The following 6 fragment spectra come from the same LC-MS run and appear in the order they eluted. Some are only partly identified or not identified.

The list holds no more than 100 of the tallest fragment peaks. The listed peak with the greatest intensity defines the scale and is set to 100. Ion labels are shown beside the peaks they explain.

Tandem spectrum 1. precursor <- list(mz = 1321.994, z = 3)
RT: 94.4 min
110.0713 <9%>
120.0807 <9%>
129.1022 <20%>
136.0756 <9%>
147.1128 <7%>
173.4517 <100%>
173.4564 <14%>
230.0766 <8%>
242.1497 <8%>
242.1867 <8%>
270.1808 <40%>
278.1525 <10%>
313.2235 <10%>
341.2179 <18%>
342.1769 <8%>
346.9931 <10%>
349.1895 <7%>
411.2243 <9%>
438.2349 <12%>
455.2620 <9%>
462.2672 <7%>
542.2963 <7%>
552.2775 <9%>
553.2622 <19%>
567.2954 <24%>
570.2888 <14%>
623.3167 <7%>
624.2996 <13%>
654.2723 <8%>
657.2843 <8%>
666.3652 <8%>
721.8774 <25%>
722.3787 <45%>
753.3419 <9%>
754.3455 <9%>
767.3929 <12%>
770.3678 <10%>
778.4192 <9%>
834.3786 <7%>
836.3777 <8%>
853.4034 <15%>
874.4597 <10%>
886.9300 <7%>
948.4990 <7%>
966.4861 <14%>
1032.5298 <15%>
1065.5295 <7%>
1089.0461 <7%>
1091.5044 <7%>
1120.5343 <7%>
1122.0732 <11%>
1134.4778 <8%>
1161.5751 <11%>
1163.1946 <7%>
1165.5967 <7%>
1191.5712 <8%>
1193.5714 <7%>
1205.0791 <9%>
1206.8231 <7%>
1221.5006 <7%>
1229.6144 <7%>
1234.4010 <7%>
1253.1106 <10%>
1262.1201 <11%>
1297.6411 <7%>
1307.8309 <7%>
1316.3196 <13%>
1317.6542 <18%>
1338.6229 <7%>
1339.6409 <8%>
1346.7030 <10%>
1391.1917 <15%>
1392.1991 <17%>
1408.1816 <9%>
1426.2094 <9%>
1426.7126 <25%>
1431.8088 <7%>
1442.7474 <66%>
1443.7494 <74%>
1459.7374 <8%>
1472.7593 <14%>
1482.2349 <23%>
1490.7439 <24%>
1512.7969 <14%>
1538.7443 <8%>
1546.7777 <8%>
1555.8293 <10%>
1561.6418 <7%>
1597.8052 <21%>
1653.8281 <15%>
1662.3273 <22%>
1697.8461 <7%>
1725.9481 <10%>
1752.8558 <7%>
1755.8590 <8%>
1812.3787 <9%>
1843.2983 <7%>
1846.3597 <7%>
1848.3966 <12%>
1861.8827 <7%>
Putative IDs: unknown

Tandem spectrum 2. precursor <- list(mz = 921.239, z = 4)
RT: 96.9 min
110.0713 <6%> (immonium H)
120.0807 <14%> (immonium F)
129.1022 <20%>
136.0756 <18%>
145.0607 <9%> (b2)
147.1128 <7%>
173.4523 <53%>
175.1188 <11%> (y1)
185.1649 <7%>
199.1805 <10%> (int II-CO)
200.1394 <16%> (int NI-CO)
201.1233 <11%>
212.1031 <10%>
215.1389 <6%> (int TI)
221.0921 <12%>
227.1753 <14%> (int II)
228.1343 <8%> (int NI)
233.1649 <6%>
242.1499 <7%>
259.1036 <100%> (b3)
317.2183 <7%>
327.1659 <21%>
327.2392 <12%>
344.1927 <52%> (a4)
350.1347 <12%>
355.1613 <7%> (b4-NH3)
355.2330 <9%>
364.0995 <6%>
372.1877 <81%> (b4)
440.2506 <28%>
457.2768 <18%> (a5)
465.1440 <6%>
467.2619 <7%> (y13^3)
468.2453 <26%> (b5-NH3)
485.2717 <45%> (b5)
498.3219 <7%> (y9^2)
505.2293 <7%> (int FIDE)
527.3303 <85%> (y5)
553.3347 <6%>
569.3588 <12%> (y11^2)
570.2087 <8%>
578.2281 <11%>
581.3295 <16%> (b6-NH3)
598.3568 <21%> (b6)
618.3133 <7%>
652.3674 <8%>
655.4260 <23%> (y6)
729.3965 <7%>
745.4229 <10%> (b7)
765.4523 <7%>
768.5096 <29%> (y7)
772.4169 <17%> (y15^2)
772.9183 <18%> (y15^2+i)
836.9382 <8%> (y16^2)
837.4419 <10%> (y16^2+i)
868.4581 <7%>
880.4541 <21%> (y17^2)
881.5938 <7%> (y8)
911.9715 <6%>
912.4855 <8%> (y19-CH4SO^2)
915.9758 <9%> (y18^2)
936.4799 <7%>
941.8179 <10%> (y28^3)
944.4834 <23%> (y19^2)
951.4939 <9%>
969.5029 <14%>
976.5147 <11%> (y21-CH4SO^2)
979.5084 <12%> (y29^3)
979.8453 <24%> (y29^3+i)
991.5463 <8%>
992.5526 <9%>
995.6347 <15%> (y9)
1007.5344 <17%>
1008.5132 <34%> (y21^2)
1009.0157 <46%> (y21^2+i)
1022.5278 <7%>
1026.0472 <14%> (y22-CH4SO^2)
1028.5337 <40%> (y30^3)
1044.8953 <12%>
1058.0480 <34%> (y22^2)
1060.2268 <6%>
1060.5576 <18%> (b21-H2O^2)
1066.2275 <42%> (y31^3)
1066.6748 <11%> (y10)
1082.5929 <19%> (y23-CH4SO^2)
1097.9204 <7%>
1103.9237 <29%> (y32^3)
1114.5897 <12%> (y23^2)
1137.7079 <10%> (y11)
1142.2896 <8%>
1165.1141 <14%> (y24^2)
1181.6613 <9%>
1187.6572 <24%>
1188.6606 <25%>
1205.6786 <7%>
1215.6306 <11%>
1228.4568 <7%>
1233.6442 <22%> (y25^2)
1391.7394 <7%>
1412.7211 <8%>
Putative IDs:
1. SGNIILFIDEIHTIVGAGASEGSM(ox)DAANILKPALAR selected as M+1 (very high)
Calculated mass: 3679.9243 Da
Share of listed intensity explained: 69%
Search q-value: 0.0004
Source protein: Chaperone protein ClpB (clpB, A0AA86AP25)

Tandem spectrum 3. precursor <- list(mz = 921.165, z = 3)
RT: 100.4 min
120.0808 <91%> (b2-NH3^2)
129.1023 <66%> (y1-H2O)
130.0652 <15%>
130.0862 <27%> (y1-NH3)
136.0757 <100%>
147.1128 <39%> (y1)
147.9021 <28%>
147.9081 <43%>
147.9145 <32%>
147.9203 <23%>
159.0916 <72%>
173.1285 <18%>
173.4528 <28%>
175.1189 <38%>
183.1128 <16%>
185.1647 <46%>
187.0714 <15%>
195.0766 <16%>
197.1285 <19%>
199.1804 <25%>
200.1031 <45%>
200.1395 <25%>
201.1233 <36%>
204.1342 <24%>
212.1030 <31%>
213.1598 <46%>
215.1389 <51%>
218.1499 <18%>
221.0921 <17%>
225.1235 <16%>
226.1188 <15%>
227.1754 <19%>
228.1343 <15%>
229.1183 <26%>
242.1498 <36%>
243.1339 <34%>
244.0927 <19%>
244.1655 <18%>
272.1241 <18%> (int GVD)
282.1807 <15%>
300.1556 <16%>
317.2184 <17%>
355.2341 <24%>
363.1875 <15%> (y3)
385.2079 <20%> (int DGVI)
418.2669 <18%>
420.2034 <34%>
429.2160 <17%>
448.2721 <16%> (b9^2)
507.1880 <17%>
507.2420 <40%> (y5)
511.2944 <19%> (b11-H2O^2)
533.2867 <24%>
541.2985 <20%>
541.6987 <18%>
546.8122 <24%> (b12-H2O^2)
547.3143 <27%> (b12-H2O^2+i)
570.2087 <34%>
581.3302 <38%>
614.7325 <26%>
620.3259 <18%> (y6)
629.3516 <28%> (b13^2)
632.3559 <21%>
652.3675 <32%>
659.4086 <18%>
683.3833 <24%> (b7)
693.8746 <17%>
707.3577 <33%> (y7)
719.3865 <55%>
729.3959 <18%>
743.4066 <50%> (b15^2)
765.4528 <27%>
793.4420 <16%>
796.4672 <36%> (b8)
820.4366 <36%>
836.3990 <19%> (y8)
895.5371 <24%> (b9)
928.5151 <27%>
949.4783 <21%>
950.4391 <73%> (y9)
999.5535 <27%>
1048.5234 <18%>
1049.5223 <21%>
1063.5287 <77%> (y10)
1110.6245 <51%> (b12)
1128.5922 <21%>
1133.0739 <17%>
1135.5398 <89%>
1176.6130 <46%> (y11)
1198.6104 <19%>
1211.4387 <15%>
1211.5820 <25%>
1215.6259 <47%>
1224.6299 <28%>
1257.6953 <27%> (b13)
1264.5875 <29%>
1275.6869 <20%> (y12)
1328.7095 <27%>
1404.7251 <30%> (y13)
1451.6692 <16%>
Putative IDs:
1. VRGVDGVIVGSAFVEVLLNESLSGSEK selected as M+1 (very high)
Calculated mass: 2759.4705 Da
Share of listed intensity explained: 32%
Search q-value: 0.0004
Source protein: Tryptophan synthase alpha chain (trpA, A0AA86AJX5)

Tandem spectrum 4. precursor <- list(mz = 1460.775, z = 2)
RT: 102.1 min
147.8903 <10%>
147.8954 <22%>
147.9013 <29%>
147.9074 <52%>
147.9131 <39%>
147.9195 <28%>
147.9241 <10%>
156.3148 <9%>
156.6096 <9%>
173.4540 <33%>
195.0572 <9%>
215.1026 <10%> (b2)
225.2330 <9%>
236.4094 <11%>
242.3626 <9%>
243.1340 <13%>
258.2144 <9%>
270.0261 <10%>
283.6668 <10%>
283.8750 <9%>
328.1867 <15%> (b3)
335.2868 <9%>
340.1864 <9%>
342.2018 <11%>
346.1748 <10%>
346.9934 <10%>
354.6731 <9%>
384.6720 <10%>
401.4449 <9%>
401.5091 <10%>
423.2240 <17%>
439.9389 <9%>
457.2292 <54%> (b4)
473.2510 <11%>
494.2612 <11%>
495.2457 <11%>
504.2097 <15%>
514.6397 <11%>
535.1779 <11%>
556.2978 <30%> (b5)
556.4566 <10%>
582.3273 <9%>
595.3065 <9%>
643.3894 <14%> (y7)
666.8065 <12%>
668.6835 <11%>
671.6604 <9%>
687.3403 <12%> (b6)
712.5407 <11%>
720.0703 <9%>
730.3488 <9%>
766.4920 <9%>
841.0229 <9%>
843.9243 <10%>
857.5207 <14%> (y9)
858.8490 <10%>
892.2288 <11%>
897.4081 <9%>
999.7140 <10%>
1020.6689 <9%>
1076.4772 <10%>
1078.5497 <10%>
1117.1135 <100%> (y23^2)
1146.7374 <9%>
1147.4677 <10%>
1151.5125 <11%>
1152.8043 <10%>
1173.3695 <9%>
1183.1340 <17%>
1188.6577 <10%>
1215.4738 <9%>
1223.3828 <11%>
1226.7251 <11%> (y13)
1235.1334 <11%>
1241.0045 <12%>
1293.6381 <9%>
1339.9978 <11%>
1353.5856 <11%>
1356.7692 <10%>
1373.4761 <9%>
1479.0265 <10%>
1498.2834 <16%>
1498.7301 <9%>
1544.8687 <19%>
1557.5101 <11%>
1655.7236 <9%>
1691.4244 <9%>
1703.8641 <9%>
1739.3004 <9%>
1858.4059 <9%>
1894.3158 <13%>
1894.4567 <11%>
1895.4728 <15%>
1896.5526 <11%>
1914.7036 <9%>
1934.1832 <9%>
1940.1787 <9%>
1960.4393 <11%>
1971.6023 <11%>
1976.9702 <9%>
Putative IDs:
1. DVLEVMPPDLAGDIVENGVVLTGGGALIR selected as M+1 (moderate)
2. DVLEVMPPDLAGDIVEN(deam)GVVLTGGGALIR (very low)
Source protein: Cell shape-determining protein MreB (mreB1, A0AA86DYD0)

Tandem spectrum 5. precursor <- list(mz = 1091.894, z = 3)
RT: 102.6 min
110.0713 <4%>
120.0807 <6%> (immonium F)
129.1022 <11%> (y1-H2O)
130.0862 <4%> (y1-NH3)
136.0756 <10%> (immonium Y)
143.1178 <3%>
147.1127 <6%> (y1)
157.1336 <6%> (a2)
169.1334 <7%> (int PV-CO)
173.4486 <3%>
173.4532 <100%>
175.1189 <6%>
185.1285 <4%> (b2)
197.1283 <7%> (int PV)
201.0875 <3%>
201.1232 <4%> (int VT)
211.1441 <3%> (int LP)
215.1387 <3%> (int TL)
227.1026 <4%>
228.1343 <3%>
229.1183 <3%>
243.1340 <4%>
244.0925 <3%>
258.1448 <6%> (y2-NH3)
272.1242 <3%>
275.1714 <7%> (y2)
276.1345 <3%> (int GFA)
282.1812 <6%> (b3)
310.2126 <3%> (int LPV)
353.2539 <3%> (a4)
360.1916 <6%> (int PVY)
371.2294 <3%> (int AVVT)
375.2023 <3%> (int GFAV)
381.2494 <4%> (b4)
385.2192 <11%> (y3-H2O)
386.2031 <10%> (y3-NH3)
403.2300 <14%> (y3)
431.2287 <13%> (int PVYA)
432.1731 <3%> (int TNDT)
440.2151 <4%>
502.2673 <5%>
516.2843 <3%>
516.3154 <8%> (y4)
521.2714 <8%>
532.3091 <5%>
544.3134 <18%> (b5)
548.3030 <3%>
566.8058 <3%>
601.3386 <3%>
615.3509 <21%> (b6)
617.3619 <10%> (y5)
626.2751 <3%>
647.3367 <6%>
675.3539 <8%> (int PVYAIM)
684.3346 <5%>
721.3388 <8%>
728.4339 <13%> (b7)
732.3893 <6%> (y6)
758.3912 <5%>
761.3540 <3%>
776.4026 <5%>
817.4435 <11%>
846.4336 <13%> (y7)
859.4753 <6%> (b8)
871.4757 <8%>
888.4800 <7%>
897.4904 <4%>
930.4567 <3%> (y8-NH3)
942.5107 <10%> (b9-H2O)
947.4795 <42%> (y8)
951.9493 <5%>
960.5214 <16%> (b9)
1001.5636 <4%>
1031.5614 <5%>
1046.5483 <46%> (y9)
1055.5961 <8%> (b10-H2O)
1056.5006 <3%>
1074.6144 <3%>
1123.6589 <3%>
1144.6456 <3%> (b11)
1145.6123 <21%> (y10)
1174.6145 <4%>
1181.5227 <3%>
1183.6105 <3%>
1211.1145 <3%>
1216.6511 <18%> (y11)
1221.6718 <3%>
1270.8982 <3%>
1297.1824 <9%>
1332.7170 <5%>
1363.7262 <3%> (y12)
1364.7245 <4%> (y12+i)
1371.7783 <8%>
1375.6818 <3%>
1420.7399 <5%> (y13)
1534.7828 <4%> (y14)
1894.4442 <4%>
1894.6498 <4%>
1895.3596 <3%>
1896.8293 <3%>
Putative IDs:
1. ALPVYAIMTLAATGSEM(ox)NGFAVVTNDTIQQK selected as M+3 (very high)
Calculated mass: 3269.6312 Da
Share of listed intensity explained: 59%
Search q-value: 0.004
Source protein: NADH-dependent butanol dehydrogenase A (SMUL_2638, A0AA86AP85)

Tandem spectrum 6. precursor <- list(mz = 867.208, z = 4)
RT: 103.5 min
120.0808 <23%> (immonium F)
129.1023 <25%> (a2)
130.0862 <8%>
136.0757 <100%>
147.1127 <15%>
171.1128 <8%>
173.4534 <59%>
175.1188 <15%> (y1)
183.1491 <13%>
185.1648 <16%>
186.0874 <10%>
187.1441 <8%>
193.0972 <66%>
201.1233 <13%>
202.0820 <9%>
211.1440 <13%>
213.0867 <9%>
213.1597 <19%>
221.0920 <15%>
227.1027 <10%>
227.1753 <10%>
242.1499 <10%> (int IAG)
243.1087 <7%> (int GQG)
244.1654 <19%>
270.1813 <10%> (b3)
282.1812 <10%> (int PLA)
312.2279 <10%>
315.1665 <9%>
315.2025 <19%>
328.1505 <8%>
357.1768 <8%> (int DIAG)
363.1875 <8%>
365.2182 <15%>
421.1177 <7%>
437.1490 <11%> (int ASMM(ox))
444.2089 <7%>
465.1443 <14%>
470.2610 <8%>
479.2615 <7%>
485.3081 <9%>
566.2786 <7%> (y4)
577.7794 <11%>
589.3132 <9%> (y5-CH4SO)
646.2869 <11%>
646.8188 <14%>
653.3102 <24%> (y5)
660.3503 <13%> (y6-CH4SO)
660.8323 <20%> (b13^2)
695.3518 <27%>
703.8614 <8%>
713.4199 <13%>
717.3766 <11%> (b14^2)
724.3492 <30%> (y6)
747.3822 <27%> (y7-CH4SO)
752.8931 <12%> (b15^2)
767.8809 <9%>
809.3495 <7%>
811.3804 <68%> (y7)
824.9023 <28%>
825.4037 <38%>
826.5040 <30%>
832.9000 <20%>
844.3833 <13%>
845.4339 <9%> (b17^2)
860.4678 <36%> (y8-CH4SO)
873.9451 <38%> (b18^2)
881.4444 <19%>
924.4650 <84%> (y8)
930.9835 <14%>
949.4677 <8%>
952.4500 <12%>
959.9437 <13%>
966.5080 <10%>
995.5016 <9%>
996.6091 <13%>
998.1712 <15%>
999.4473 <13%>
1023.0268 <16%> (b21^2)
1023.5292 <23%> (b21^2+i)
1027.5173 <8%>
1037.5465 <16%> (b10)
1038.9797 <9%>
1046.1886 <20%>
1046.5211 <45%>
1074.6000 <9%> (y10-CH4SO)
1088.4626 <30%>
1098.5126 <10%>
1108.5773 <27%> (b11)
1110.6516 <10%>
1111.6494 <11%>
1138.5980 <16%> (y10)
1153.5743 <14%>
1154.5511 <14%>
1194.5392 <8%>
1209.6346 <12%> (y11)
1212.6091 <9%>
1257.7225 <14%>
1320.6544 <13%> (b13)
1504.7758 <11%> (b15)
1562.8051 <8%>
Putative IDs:
1. VGLFEPIHGSAPDIAGQGIANPLATILSASMM(ox)LR selected as M+2 (low)
2. VGLFEPIHGSAPDIAGQGIANPLATILSASM(ox)MLR selected as M+2 (low)

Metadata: The study covers Sulfurospirillum multivorans and Sulfurospirillum cavolei NBRC 109482. Sample conditions: material: cells; extract: crude extract, short SDS gel cleanup. The protease here was trypsin. Tandem mass spectra were obtained on Orbitrap Fusion by means of HCD fragmentation.